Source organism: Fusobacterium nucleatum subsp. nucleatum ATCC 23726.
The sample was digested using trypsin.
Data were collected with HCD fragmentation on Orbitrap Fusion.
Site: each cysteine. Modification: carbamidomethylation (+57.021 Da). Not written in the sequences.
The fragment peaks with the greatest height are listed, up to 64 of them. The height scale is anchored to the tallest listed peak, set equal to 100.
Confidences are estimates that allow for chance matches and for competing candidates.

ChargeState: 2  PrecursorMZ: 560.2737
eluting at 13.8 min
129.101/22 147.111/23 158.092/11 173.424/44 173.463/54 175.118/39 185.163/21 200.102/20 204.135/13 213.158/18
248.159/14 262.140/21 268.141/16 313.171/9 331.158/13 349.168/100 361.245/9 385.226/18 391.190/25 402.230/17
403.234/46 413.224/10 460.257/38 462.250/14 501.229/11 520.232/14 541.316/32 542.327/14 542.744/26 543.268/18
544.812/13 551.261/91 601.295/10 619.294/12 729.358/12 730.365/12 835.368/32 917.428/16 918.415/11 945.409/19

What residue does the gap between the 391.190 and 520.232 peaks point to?
gap=129.042; residue=glutamate (E); residue mass=129.043

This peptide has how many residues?
Its length is 9 residues.

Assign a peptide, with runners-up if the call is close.
QRSEVESER
P(correct): 99%

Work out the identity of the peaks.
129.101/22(none) 147.111/23(none) 158.092/11(y1-NH3+) 173.424/44(none) 173.463/54(none) 175.118/39(y1+) 185.163/21(none) 200.102/20(none) 204.135/13(none) 213.158/18(none)
248.159/14(none) 262.140/21(none) 268.141/16(b2-NH3+) 313.171/9(none) 331.158/13(none) 349.168/100(none) 361.245/9(none) 385.226/18(none) 391.190/25(y3+) 402.230/17(none)
403.234/46(none) 413.224/10(none) 460.257/38(none) 462.250/14(none) 501.229/11(b4+) 520.232/14(y4+) 541.316/32(none) 542.327/14(none) 542.744/26(none) 543.268/18(none)
544.812/13(none) 551.261/91(precursor-H2O++) 601.295/10(y5-H2O+) 619.294/12(y5+) 729.358/12(b6+) 730.365/12(none) 835.368/32(y7+) 917.428/16(a8+) 918.415/11(none) 945.409/19(b8+)

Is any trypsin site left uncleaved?
1, on the C-terminal side of R2.

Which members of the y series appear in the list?
y1, y3, y4, y5 and y7.

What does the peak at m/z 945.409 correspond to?
The peak at m/z 945.409 is assigned to b8+, which represents the first 8 residues (QRSEVESE), charge 1+.